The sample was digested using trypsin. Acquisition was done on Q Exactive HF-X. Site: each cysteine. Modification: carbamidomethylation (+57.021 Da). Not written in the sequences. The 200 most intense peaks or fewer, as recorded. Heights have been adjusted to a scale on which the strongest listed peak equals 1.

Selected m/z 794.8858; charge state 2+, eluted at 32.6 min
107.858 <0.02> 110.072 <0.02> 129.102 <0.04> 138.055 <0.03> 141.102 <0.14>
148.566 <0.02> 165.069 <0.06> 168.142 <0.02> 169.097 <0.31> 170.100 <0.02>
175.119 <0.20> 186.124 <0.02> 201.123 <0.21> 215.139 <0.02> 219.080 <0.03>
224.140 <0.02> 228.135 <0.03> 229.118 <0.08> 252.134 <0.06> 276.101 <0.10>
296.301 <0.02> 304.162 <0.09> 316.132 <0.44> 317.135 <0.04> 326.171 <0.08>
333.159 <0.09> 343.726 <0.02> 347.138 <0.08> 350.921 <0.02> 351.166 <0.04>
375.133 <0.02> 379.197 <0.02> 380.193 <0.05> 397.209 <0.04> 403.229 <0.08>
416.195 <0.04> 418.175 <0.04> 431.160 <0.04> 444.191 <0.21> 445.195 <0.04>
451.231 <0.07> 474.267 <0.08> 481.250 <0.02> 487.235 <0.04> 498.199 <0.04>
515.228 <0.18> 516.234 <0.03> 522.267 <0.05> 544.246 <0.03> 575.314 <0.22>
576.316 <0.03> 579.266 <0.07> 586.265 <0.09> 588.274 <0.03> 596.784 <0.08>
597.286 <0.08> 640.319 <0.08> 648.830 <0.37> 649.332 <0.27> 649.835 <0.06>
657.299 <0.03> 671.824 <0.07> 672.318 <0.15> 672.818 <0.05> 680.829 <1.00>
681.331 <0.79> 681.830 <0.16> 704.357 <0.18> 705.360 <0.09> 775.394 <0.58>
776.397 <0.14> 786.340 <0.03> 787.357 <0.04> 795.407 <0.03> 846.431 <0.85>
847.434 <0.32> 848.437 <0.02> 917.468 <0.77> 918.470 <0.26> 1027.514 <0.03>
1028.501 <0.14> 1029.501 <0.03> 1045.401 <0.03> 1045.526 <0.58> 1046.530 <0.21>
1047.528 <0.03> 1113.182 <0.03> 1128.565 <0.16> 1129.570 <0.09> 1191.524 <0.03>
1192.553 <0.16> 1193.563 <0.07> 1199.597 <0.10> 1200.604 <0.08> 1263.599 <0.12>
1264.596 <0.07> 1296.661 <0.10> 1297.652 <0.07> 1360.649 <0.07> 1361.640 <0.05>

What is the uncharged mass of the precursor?
In daltons, 1587.757, from (m/z − 1.00728) × 2.

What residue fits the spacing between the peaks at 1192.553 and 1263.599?
The gap amounts to 71.046; the matching residue is alanine (A) at residue mass 71.037.

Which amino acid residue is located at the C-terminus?
Arginine, written R.

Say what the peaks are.
175.12 [y1] | 304.16 [y2] | 403.23 [y3] | 474.27 [y4] | 575.31 [y5] | 704.36 [y6] | 775.39 [y7] | 846.43 [y8] | 917.47 [y9] | 1045.53 [y10] | 1192.55 [y11] | 596.78 [y11²⁺] | 1263.60 [y12] | 1360.65 [y13] | 680.83 [y13²⁺] | 229.12 [b2] | 326.17 [b3] | 397.21 [b4] | 544.25 [b5] | 1027.51 [y10-H2O] | 1028.50 [y10-NH3] | 1128.57 [y11-CH4SO] | 588.27 [y11-NH3²⁺] | 1199.60 [y12-CH4SO] | 1296.66 [y13-CH4SO] | 648.83 [y13-CH4SO²⁺] | 671.82 [y13-H2O²⁺] | 672.32 [y13-NH3²⁺] | 379.20 [b4-H2O] | 201.12 [a2] | 141.10 [int. PA-CO] | 169.10 [int. PA] | 219.08 [int. AM[Oxidation]] | 276.10 [int. M[Oxidation]Q] | 316.13 [int. PAM[Oxidation]] | 347.14 [int. AM[Oxidation]Q] | 418.18 [int. AM[Oxidation]QA] | 444.19 [int. PAM[Oxidation]Q] | 515.23 [int. PAM[Oxidation]QA] | 586.27 [int. PAM[Oxidation]QAA] | 170.10 [int. PA M+1] | 317.14 [int. PAM[Oxidation] M+1] | 445.20 [int. PAM[Oxidation]Q M+1] | 516.23 [int. PAM[Oxidation]QA M+1] | 576.32 [y5 M+1] | 597.29 [y11²⁺ M+1] | 649.33 [y13-CH4SO²⁺ M+1] | 649.84 [y13-CH4SO²⁺ M+2] | 672.82 [y13-NH3²⁺ M+1] | 681.33 [y13²⁺ M+1] | 681.83 [y13²⁺ M+2] | 705.36 [y6 M+1] | 776.40 [y7 M+1] | 847.43 [y8 M+1] | 848.44 [y8 M+2] | 918.47 [y9 M+1] | 1029.50 [y10-NH3 M+1] | 1046.53 [y10 M+1] | 1047.53 [y10 M+2] | 1129.57 [y11-CH4SO M+1] | 1193.56 [y11 M+1] | 1200.60 [y12-CH4SO M+1] | 1264.60 [y12 M+1]

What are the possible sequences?
DLPAM[Oxidation]QAAAETAVER
Match probability: 99%
Lower-ranked matches: none close

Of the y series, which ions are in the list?
y1, y2, y3, y4, y5, y6, y7, y8, y9, y10, y11, y12 and y13.

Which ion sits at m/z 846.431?
The peak at m/z 846.431 belongs to y8, i.e. the last 8 residues (AAETAVER), charge 1+.

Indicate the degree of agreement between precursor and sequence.
We calculate m/z 794.8854, so the error is +0.5 ppm.